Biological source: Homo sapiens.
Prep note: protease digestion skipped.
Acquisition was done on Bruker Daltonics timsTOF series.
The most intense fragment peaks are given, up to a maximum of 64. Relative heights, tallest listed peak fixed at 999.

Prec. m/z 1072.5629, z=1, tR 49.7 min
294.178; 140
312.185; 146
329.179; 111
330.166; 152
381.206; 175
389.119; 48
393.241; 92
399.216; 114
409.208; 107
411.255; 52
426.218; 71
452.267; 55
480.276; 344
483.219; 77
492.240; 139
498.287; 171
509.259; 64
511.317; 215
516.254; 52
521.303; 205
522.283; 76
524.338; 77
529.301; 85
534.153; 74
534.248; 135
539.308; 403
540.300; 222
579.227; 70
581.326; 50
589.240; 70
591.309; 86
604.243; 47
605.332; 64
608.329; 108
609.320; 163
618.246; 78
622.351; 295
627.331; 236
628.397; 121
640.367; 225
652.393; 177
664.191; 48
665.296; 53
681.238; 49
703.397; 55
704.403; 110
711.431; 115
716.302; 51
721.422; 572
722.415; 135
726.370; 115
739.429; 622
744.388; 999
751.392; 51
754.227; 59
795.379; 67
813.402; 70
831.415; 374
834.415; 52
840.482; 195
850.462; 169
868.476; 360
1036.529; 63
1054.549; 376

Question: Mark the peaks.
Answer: y6 at 744.388 | b7 at 739.429 | b7-18 at 721.422 | b5 at 539.308 | precursor-18 at 1054.549 | y7 at 831.415 | b8 at 868.476 | b6-18 at 622.351 | b6 at 640.367 | PITVE internal at 540.300 | a5 at 511.317 | b5-18 at 521.303 | a8 at 840.482 | b8-18 at 850.462 | TVE internal at 330.166 | PIT internal at 312.185 | PIT-18 internal at 294.178 | b7-17 at 722.415 | y4 at 534.248 | y6-18 at 726.370 | a7 at 711.431 | SPIT internal at 399.216 | b3 at 329.179 | b4-17 at 409.208 | b5-17 at 522.283 | b4 at 426.218 | y7-18 at 813.402 | PITV internal at 411.255 | y4-18 at 516.254

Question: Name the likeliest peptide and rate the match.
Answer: LQSPITVEW
Match confidence: 99%

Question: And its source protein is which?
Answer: HLA class II histocompatibility antigen, DQ beta 2 chain (HLA-DQB2, P05538), residues 211 to 219.

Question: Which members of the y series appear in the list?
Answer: y4, y6 and y7.